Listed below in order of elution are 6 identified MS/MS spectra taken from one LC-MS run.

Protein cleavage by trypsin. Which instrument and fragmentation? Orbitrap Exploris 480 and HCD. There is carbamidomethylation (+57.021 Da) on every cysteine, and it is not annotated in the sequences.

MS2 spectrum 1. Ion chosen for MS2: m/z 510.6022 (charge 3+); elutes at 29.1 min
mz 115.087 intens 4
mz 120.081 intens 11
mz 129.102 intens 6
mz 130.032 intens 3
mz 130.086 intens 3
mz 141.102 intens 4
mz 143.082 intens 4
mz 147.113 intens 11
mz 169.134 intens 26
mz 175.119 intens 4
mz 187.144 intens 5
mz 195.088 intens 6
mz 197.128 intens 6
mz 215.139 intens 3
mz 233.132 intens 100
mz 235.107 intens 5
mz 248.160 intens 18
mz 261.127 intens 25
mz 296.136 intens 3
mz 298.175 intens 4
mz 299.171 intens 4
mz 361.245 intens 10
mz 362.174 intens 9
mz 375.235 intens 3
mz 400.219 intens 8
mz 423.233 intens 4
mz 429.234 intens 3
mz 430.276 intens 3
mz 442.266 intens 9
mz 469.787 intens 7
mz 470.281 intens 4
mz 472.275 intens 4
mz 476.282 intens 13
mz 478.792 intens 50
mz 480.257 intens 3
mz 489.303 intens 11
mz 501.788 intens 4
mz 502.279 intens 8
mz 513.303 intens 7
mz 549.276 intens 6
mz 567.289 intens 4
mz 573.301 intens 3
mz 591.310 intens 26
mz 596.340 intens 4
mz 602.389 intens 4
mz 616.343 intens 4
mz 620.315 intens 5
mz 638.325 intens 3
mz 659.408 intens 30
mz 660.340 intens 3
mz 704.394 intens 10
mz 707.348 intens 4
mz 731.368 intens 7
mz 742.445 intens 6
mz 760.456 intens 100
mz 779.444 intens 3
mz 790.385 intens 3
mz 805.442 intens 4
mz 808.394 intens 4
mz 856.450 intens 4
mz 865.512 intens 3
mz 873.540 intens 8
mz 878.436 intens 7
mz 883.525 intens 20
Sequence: GHTLASASTLDTSIR (high, 90%)
Bonds covered: 11 of 14 | Protein: Large ribosomal subunit protein uL18 (rplR, A0A2A2UIH9) | Location: 57-71
Fragment matches:
mz 115.087 intens 4 = unassigned
mz 120.081 intens 11 = unassigned
mz 129.102 intens 6 = unassigned
mz 130.032 intens 3 = unassigned
mz 130.086 intens 3 = unassigned
mz 141.102 intens 4 = unassigned
mz 143.082 intens 4 = unassigned
mz 147.113 intens 11 = unassigned
mz 169.134 intens 26 = unassigned
mz 175.119 intens 4 = y1
mz 187.144 intens 5 = unassigned
mz 195.088 intens 6 = b2
mz 197.128 intens 6 = unassigned
mz 215.139 intens 3 = unassigned
mz 233.132 intens 100 = unassigned
mz 235.107 intens 5 = unassigned
mz 248.160 intens 18 = unassigned
mz 261.127 intens 25 = unassigned
mz 296.136 intens 3 = b3
mz 298.175 intens 4 = unassigned
mz 299.171 intens 4 = unassigned
mz 361.245 intens 10 = unassigned
mz 362.174 intens 9 = unassigned
mz 375.235 intens 3 = y3
mz 400.219 intens 8 = unassigned
mz 423.233 intens 4 = unassigned
mz 429.234 intens 3 = unassigned
mz 430.276 intens 3 = unassigned
mz 442.266 intens 9 = unassigned
mz 469.787 intens 7 = unassigned
mz 470.281 intens 4 = unassigned
mz 472.275 intens 4 = unassigned
mz 476.282 intens 13 = y4
mz 478.792 intens 50 = unassigned
mz 480.257 intens 3 = b5
mz 489.303 intens 11 = unassigned
mz 501.788 intens 4 = unassigned
mz 502.279 intens 8 = unassigned
mz 513.303 intens 7 = unassigned
mz 549.276 intens 6 = b6-H2O
mz 567.289 intens 4 = b6
mz 573.301 intens 3 = y5-H2O
mz 591.310 intens 26 = y5
mz 596.340 intens 4 = unassigned
mz 602.389 intens 4 = unassigned
mz 616.343 intens 4 = unassigned
mz 620.315 intens 5 = b7-H2O
mz 638.325 intens 3 = b7
mz 659.408 intens 30 = unassigned
mz 660.340 intens 3 = unassigned
mz 704.394 intens 10 = y6
mz 707.348 intens 4 = b8-H2O
mz 731.368 intens 7 = unassigned
mz 742.445 intens 6 = unassigned
mz 760.456 intens 100 = unassigned
mz 779.444 intens 3 = unassigned
mz 790.385 intens 3 = unassigned
mz 805.442 intens 4 = y7
mz 808.394 intens 4 = b9-H2O
mz 856.450 intens 4 = unassigned
mz 865.512 intens 3 = unassigned
mz 873.540 intens 8 = unassigned
mz 878.436 intens 7 = unassigned
mz 883.525 intens 20 = unassigned
Further peaks fit a co-eluting peptide: M[Oxidation]ITGIQITK, 2+, precursor 510.79. Ions: 147.113 = y1, 248.160 = y2, 261.127 = b2, 361.245 = y3, 362.174 = b3, 489.303 = y4, 602.389 = y5, 659.408 = y6, 660.340 = b6, 760.456 = y7, 873.540 = y8

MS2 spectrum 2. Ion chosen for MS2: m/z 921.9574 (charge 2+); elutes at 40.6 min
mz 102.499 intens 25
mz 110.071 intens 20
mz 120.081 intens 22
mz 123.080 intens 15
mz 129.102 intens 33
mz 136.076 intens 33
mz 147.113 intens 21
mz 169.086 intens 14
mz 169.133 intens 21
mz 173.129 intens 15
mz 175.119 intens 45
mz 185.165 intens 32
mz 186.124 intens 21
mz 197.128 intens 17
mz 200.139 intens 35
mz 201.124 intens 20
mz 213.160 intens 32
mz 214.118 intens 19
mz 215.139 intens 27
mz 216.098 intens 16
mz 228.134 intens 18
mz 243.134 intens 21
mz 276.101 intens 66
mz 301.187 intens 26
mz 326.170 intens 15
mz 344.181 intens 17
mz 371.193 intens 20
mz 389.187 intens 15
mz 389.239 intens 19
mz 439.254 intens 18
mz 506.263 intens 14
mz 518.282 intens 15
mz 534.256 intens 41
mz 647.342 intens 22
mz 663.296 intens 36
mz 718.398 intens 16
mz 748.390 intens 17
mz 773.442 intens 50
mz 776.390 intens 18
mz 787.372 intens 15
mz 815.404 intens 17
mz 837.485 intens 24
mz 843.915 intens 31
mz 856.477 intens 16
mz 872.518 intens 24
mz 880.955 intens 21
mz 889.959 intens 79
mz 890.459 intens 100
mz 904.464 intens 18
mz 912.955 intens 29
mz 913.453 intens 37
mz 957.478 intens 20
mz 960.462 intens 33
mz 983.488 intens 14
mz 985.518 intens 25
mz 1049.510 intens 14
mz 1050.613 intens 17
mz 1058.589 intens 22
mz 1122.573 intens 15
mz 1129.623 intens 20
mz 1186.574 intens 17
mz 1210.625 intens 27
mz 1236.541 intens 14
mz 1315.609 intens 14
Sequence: EITLAEHEM[Oxidation]PGLMSIR (high, 90%)
Bonds covered: 6 of 15 | Protein: Adenosylhomocysteinase (ahcY, A0AA37BWN3) | Location: 23-38
Fragment matches:
mz 102.499 intens 25 = unassigned
mz 110.071 intens 20 = Imm-H
mz 120.081 intens 22 = unassigned
mz 123.080 intens 15 = unassigned
mz 129.102 intens 33 = unassigned
mz 136.076 intens 33 = unassigned
mz 147.113 intens 21 = unassigned
mz 169.086 intens 14 = unassigned
mz 169.133 intens 21 = unassigned
mz 173.129 intens 15 = unassigned
mz 175.119 intens 45 = y1
mz 185.165 intens 32 = unassigned
mz 186.124 intens 21 = unassigned
mz 197.128 intens 17 = unassigned
mz 200.139 intens 35 = unassigned
mz 201.124 intens 20 = unassigned
mz 213.160 intens 32 = unassigned
mz 214.118 intens 19 = unassigned
mz 215.139 intens 27 = a2
mz 216.098 intens 16 = unassigned
mz 228.134 intens 18 = unassigned
mz 243.134 intens 21 = b2
mz 276.101 intens 66 = unassigned
mz 301.187 intens 26 = unassigned
mz 326.170 intens 15 = b3-H2O
mz 344.181 intens 17 = b3
mz 371.193 intens 20 = unassigned
mz 389.187 intens 15 = internal GLMS
mz 389.239 intens 19 = unassigned
mz 439.254 intens 18 = b4-H2O
mz 506.263 intens 14 = unassigned
mz 518.282 intens 15 = unassigned
mz 534.256 intens 41 = unassigned
mz 647.342 intens 22 = unassigned
mz 663.296 intens 36 = unassigned
mz 718.398 intens 16 = unassigned
mz 748.390 intens 17 = unassigned
mz 773.442 intens 50 = unassigned
mz 776.390 intens 18 = b7-H2O
mz 787.372 intens 15 = unassigned
mz 815.404 intens 17 = unassigned
mz 837.485 intens 24 = unassigned
mz 843.915 intens 31 = unassigned
mz 856.477 intens 16 = unassigned
mz 872.518 intens 24 = unassigned
mz 880.955 intens 21 = unassigned
mz 889.959 intens 79 = p-CH4SO++
mz 890.459 intens 100 = p-CH4SO++ isotope
mz 904.464 intens 18 = unassigned
mz 912.955 intens 29 = p-H2O++
mz 913.453 intens 37 = p-NH3++
mz 957.478 intens 20 = unassigned
mz 960.462 intens 33 = unassigned
mz 983.488 intens 14 = unassigned
mz 985.518 intens 25 = y9-CH4SO
mz 1049.510 intens 14 = y9
mz 1050.613 intens 17 = unassigned
mz 1058.589 intens 22 = unassigned
mz 1122.573 intens 15 = y10-CH4SO
mz 1129.623 intens 20 = unassigned
mz 1186.574 intens 17 = y10
mz 1210.625 intens 27 = unassigned
mz 1236.541 intens 14 = unassigned
mz 1315.609 intens 14 = y11

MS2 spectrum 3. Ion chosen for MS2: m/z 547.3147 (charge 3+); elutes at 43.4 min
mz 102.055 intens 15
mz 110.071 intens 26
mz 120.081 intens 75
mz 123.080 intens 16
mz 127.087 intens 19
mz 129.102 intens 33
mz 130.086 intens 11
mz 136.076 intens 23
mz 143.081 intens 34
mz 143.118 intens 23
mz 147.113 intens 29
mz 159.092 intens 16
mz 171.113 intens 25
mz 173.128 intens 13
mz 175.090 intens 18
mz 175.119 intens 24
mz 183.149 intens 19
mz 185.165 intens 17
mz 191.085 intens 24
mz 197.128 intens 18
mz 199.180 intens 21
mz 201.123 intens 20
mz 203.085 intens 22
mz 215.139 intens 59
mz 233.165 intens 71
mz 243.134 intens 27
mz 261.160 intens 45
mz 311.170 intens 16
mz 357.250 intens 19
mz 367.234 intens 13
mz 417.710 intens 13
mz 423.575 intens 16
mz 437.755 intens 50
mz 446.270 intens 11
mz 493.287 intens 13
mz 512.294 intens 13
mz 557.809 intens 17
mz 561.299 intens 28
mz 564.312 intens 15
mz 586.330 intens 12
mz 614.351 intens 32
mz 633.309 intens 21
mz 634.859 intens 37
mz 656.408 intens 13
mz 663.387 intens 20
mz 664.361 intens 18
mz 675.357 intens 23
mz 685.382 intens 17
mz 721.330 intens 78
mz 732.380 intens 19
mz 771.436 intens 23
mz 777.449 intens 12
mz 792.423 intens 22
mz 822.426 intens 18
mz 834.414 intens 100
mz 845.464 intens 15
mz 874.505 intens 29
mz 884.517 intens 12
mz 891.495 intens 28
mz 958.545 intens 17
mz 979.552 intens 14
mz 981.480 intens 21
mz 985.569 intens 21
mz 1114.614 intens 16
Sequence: ELAVLETLDNGKPIK (very high, 99%)
Bonds covered: 9 of 14
Fragment matches:
mz 102.055 intens 15 = a1
mz 110.071 intens 26 = unassigned
mz 120.081 intens 75 = unassigned
mz 123.080 intens 16 = unassigned
mz 127.087 intens 19 = unassigned
mz 129.102 intens 33 = y1-H2O
mz 130.086 intens 11 = y1-NH3
mz 136.076 intens 23 = unassigned
mz 143.081 intens 34 = unassigned
mz 143.118 intens 23 = unassigned
mz 147.113 intens 29 = y1
mz 159.092 intens 16 = unassigned
mz 171.113 intens 25 = unassigned
mz 173.128 intens 13 = unassigned
mz 175.090 intens 18 = unassigned
mz 175.119 intens 24 = unassigned
mz 183.149 intens 19 = unassigned
mz 185.165 intens 17 = unassigned
mz 191.085 intens 24 = unassigned
mz 197.128 intens 18 = unassigned
mz 199.180 intens 21 = unassigned
mz 201.123 intens 20 = unassigned
mz 203.085 intens 22 = unassigned
mz 215.139 intens 59 = a2
mz 233.165 intens 71 = unassigned
mz 243.134 intens 27 = b2
mz 261.160 intens 45 = unassigned
mz 311.170 intens 16 = unassigned
mz 357.250 intens 19 = y3
mz 367.234 intens 13 = unassigned
mz 417.710 intens 13 = unassigned
mz 423.575 intens 16 = unassigned
mz 437.755 intens 50 = unassigned
mz 446.270 intens 11 = unassigned
mz 493.287 intens 13 = y9++
mz 512.294 intens 13 = unassigned
mz 557.809 intens 17 = y10++
mz 561.299 intens 28 = unassigned
mz 564.312 intens 15 = unassigned
mz 586.330 intens 12 = unassigned
mz 614.351 intens 32 = y11++
mz 633.309 intens 21 = unassigned
mz 634.859 intens 37 = unassigned
mz 656.408 intens 13 = y6
mz 663.387 intens 20 = unassigned
mz 664.361 intens 18 = unassigned
mz 675.357 intens 23 = unassigned
mz 685.382 intens 17 = unassigned
mz 721.330 intens 78 = unassigned
mz 732.380 intens 19 = unassigned
mz 771.436 intens 23 = y7
mz 777.449 intens 12 = unassigned
mz 792.423 intens 22 = unassigned
mz 822.426 intens 18 = unassigned
mz 834.414 intens 100 = unassigned
mz 845.464 intens 15 = unassigned
mz 874.505 intens 29 = unassigned
mz 884.517 intens 12 = y8
mz 891.495 intens 28 = unassigned
mz 958.545 intens 17 = unassigned
mz 979.552 intens 14 = unassigned
mz 981.480 intens 21 = unassigned
mz 985.569 intens 21 = y9
mz 1114.614 intens 16 = y10

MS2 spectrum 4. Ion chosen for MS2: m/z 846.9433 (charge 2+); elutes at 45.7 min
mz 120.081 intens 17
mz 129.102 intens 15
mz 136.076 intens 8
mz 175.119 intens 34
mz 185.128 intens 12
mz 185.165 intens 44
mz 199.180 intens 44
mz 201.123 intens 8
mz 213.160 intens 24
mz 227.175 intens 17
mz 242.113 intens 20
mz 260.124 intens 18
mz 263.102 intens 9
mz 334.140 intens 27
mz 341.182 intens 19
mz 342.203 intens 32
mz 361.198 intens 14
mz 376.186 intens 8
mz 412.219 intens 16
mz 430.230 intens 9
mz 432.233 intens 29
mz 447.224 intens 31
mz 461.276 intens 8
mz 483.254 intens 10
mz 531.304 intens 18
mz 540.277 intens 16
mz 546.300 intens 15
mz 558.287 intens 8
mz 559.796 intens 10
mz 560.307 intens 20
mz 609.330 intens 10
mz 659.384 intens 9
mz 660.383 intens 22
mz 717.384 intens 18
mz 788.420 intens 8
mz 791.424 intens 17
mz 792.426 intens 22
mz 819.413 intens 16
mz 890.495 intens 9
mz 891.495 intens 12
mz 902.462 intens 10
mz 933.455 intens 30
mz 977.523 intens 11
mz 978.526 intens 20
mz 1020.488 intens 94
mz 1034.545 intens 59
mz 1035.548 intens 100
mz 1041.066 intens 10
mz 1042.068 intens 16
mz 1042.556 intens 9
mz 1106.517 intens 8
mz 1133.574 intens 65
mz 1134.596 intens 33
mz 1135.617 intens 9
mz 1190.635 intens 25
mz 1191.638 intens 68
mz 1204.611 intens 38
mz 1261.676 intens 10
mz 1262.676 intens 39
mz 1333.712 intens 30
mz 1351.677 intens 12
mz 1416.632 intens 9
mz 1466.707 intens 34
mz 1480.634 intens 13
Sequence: IIDFALSNCINSGIR (very high, 99%)
Bonds covered: 10 of 14
Fragment matches:
mz 120.081 intens 17 = Imm-F
mz 129.102 intens 15 = unassigned
mz 136.076 intens 8 = unassigned
mz 175.119 intens 34 = y1
mz 185.128 intens 12 = unassigned
mz 185.165 intens 44 = unassigned
mz 199.180 intens 44 = a2
mz 201.123 intens 8 = unassigned
mz 213.160 intens 24 = unassigned
mz 227.175 intens 17 = b2
mz 242.113 intens 20 = unassigned
mz 260.124 intens 18 = unassigned
mz 263.102 intens 9 = unassigned
mz 334.140 intens 27 = internal DFA
mz 341.182 intens 19 = unassigned
mz 342.203 intens 32 = b3
mz 361.198 intens 14 = unassigned
mz 376.186 intens 8 = internal IDF
mz 412.219 intens 16 = unassigned
mz 430.230 intens 9 = unassigned
mz 432.233 intens 29 = unassigned
mz 447.224 intens 31 = internal IDFA
mz 461.276 intens 8 = unassigned
mz 483.254 intens 10 = unassigned
mz 531.304 intens 18 = unassigned
mz 540.277 intens 16 = unassigned
mz 546.300 intens 15 = y5
mz 558.287 intens 8 = y10-H2O++
mz 559.796 intens 10 = unassigned
mz 560.307 intens 20 = b5
mz 609.330 intens 10 = unassigned
mz 659.384 intens 9 = y6
mz 660.383 intens 22 = unassigned
mz 717.384 intens 18 = unassigned
mz 788.420 intens 8 = unassigned
mz 791.424 intens 17 = unassigned
mz 792.426 intens 22 = unassigned
mz 819.413 intens 16 = y7
mz 890.495 intens 9 = unassigned
mz 891.495 intens 12 = unassigned
mz 902.462 intens 10 = unassigned
mz 933.455 intens 30 = y8
mz 977.523 intens 11 = unassigned
mz 978.526 intens 20 = unassigned
mz 1020.488 intens 94 = y9
mz 1034.545 intens 59 = unassigned
mz 1035.548 intens 100 = unassigned
mz 1041.066 intens 10 = unassigned
mz 1042.068 intens 16 = unassigned
mz 1042.556 intens 9 = unassigned
mz 1106.517 intens 8 = unassigned
mz 1133.574 intens 65 = y10
mz 1134.596 intens 33 = unassigned
mz 1135.617 intens 9 = unassigned
mz 1190.635 intens 25 = unassigned
mz 1191.638 intens 68 = unassigned
mz 1204.611 intens 38 = y11
mz 1261.676 intens 10 = unassigned
mz 1262.676 intens 39 = unassigned
mz 1333.712 intens 30 = unassigned
mz 1351.677 intens 12 = y12
mz 1416.632 intens 9 = unassigned
mz 1466.707 intens 34 = y13
mz 1480.634 intens 13 = unassigned

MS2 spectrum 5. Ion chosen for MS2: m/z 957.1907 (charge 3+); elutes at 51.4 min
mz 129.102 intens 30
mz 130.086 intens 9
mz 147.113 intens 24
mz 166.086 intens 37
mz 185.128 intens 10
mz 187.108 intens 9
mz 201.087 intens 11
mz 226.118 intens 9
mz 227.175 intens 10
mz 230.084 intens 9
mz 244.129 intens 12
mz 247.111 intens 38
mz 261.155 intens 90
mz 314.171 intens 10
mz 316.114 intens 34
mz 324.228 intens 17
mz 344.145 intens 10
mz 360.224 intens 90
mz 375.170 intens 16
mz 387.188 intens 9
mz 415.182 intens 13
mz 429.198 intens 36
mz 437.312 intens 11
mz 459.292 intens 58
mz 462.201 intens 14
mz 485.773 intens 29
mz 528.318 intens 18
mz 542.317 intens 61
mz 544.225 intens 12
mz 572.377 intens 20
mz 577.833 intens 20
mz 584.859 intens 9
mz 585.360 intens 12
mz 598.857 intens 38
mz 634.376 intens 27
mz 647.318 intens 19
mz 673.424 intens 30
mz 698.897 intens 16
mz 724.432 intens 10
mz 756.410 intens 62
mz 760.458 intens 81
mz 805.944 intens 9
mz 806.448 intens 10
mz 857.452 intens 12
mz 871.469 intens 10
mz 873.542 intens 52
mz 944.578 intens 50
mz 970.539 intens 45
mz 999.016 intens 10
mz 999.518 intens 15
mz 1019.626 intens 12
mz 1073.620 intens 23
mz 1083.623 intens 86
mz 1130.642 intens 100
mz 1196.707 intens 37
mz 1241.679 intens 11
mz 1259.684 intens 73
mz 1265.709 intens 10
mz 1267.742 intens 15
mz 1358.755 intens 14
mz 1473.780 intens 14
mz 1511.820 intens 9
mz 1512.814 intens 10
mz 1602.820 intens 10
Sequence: VM[Oxidation]QSGKPLLIIAEDVEGEALSTLVVNK (very high, 99%)
Bonds covered: 23 of 26 | Protein: Chaperonin GroEL (groL, A0A2A2UKJ4) | Location: 238-264
Fragment matches:
mz 129.102 intens 30 = y1-H2O
mz 130.086 intens 9 = y1-NH3
mz 147.113 intens 24 = y1
mz 166.086 intens 37 = unassigned
mz 185.128 intens 10 = internal IA
mz 187.108 intens 9 = unassigned
mz 201.087 intens 11 = internal AE
mz 226.118 intens 9 = unassigned
mz 227.175 intens 10 = internal LL
mz 230.084 intens 9 = unassigned
mz 244.129 intens 12 = y2-NH3
mz 247.111 intens 38 = b2
mz 261.155 intens 90 = y2
mz 314.171 intens 10 = internal IAE
mz 316.114 intens 34 = internal AED
mz 324.228 intens 17 = internal PLL
mz 344.145 intens 10 = internal EDV
mz 360.224 intens 90 = y3
mz 375.170 intens 16 = b3
mz 387.188 intens 9 = unassigned
mz 415.182 intens 13 = internal AEDV
mz 429.198 intens 36 = internal IAED
mz 437.312 intens 11 = internal PLLI
mz 459.292 intens 58 = y4
mz 462.201 intens 14 = b4
mz 485.773 intens 29 = b9++
mz 528.318 intens 18 = unassigned
mz 542.317 intens 61 = b10++
mz 544.225 intens 12 = unassigned
mz 572.377 intens 20 = y5
mz 577.833 intens 20 = unassigned
mz 584.859 intens 9 = unassigned
mz 585.360 intens 12 = unassigned
mz 598.857 intens 38 = b11++
mz 634.376 intens 27 = b12++
mz 647.318 intens 19 = b6
mz 673.424 intens 30 = y6
mz 698.897 intens 16 = b13++
mz 724.432 intens 10 = unassigned
mz 756.410 intens 62 = b14++
mz 760.458 intens 81 = y7
mz 805.944 intens 9 = b15++
mz 806.448 intens 10 = b15++ isotope
mz 857.452 intens 12 = b8
mz 871.469 intens 10 = unassigned
mz 873.542 intens 52 = y8
mz 944.578 intens 50 = y9
mz 970.539 intens 45 = b9
mz 999.016 intens 10 = b19++
mz 999.518 intens 15 = b19++ isotope
mz 1019.626 intens 12 = b10-CH4SO
mz 1073.620 intens 23 = y10
mz 1083.623 intens 86 = b10
mz 1130.642 intens 100 = y11
mz 1196.707 intens 37 = b11
mz 1241.679 intens 11 = y12-H2O
mz 1259.684 intens 73 = y12
mz 1265.709 intens 10 = unassigned
mz 1267.742 intens 15 = b12
mz 1358.755 intens 14 = y13
mz 1473.780 intens 14 = y14
mz 1511.820 intens 9 = b14
mz 1512.814 intens 10 = b14 isotope
mz 1602.820 intens 10 = y15

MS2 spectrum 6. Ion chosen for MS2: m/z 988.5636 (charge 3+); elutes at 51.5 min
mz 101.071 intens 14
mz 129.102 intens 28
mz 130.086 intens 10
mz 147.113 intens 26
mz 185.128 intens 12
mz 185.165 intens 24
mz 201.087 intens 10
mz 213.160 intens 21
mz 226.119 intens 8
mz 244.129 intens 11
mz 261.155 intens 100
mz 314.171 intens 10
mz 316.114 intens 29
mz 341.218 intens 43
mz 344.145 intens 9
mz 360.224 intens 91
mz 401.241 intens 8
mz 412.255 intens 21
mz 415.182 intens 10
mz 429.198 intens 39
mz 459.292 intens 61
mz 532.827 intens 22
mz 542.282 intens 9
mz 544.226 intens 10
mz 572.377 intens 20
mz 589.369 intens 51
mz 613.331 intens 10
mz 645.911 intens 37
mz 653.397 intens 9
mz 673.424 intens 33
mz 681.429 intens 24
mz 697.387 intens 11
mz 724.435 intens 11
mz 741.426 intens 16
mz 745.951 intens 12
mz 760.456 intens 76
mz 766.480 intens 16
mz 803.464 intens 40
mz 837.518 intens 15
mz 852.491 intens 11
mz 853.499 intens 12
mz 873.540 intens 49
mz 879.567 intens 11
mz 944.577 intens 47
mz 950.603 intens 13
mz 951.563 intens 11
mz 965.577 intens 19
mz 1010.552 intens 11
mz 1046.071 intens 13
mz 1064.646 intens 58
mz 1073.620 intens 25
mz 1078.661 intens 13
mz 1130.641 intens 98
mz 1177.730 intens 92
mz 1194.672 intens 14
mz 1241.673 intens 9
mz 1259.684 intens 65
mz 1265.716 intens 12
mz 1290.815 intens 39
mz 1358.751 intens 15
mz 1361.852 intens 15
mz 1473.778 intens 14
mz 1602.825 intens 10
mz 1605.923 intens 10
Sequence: VIQAGGSKPLLIIAEDVEGEALSTLVVNK (very high, 99%)
Bonds covered: 24 of 28 | Protein: Chaperonin GroEL (groL, A0A2A2UAE4) | Location: 238-266
Fragment matches:
mz 101.071 intens 14 = Imm-Q
mz 129.102 intens 28 = y1-H2O
mz 130.086 intens 10 = y1-NH3
mz 147.113 intens 26 = y1
mz 185.128 intens 12 = internal IA
mz 185.165 intens 24 = a2
mz 201.087 intens 10 = internal AE
mz 213.160 intens 21 = b2
mz 226.119 intens 8 = unassigned
mz 244.129 intens 11 = y2-NH3
mz 261.155 intens 100 = y2
mz 314.171 intens 10 = internal IAE
mz 316.114 intens 29 = internal AED
mz 341.218 intens 43 = b3
mz 344.145 intens 9 = internal EDV
mz 360.224 intens 91 = y3
mz 401.241 intens 8 = internal STLV
mz 412.255 intens 21 = b4
mz 415.182 intens 10 = internal AEDV
mz 429.198 intens 39 = internal IAED
mz 459.292 intens 61 = y4
mz 532.827 intens 22 = b11++
mz 542.282 intens 9 = unassigned
mz 544.226 intens 10 = unassigned
mz 572.377 intens 20 = y5
mz 589.369 intens 51 = b12++
mz 613.331 intens 10 = b7
mz 645.911 intens 37 = b13++
mz 653.397 intens 9 = unassigned
mz 673.424 intens 33 = y6
mz 681.429 intens 24 = b14++
mz 697.387 intens 11 = unassigned
mz 724.435 intens 11 = unassigned
mz 741.426 intens 16 = b8
mz 745.951 intens 12 = b15++
mz 760.456 intens 76 = y7
mz 766.480 intens 16 = unassigned
mz 803.464 intens 40 = b16++
mz 837.518 intens 15 = unassigned
mz 852.491 intens 11 = unassigned
mz 853.499 intens 12 = unassigned
mz 873.540 intens 49 = y8
mz 879.567 intens 11 = unassigned
mz 944.577 intens 47 = y9
mz 950.603 intens 13 = unassigned
mz 951.563 intens 11 = b10
mz 965.577 intens 19 = unassigned
mz 1010.552 intens 11 = b20++
mz 1046.071 intens 13 = b21++
mz 1064.646 intens 58 = b11
mz 1073.620 intens 25 = y10
mz 1078.661 intens 13 = unassigned
mz 1130.641 intens 98 = y11
mz 1177.730 intens 92 = b12
mz 1194.672 intens 14 = unassigned
mz 1241.673 intens 9 = y12-H2O
mz 1259.684 intens 65 = y12
mz 1265.716 intens 12 = unassigned
mz 1290.815 intens 39 = b13
mz 1358.751 intens 15 = y13
mz 1361.852 intens 15 = b14
mz 1473.778 intens 14 = y14
mz 1602.825 intens 10 = y15
mz 1605.923 intens 10 = b16